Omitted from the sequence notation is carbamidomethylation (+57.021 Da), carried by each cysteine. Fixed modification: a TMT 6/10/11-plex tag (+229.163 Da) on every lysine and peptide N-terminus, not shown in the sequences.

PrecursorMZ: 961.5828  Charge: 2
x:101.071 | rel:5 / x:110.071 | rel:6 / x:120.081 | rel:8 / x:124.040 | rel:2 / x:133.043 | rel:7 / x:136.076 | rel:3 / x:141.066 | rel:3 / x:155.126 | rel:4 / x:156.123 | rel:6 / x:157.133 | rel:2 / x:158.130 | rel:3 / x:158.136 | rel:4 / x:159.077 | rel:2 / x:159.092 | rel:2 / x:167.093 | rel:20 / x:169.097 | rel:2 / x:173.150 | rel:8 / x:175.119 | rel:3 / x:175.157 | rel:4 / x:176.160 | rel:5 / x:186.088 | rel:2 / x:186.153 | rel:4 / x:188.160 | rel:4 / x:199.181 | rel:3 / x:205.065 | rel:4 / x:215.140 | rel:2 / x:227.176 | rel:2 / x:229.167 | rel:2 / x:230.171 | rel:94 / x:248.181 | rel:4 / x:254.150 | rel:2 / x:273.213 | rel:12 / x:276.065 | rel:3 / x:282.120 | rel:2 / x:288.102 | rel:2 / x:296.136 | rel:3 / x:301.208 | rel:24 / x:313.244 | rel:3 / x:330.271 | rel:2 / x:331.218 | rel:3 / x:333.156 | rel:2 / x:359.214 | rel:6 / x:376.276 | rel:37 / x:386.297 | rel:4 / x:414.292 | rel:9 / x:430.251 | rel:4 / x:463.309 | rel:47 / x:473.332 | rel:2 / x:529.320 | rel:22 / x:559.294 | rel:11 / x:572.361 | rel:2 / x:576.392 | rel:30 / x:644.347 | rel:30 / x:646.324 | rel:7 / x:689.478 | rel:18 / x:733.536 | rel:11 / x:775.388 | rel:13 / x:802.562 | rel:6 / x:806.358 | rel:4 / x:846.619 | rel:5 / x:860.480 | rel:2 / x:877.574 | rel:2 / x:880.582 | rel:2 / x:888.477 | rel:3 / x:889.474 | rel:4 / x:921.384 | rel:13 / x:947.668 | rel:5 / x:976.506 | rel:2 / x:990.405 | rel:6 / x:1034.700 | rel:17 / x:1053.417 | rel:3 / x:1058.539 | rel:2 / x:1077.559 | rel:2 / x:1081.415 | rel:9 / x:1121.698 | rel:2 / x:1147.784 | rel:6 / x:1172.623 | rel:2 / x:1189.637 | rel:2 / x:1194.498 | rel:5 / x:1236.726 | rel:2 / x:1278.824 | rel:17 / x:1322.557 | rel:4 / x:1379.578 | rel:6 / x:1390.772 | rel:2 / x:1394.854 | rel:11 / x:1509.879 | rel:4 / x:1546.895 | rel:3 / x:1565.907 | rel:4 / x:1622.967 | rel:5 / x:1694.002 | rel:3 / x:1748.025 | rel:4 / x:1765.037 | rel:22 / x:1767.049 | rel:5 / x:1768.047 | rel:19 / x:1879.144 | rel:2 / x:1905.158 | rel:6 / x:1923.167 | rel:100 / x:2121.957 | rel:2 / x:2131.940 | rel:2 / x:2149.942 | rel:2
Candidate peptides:
* ALDDMISTLKK (99%)
Calculated mass: 1921.1527 Da
Precursor mass error: -0.8 ppm
Intensity explained: 37%
Measured neutral mass: 1921.151 Da
Order not shown by the fragments: none
Explained peaks: 230.171: cleaved tag; 273.213: a1+; 301.208: b1+; 376.276: y1+; 386.297: a2+; 414.292: b2+; 529.320: b3+; 644.347: b4+; 733.536: y2+; 775.388: b5+; 846.619: y3+; 860.480: a6+; 888.477: b6+; 947.668: y4+; 1034.700: y5+; 1058.539: b8-H2O+; 1147.784: y6+; 1189.637: b9+; 1278.824: y7+; 1546.895: b10+

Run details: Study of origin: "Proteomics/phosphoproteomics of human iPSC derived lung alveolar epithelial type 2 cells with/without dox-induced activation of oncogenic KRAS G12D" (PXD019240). Origin (species): Homo sapiens. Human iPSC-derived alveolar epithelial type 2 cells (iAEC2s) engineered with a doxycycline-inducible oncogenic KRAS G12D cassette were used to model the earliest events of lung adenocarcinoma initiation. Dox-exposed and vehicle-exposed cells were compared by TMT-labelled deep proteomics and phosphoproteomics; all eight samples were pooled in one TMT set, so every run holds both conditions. Sample conditions: strain: iPSC line with NKX2-1 GFP and SFTPC tdTomato reporters; material: iPSC-derived alveolar epithelial type 2 cells; genotype: doxycycline-inducible KRAS G12D in AAVS1; extract: whole proteome; tmt mix: doxycycline vs vehicle. Digested with trypsin. Which instrument? Q Exactive HF-X. The software merged each recognised isotope cluster into one peak at charge 1.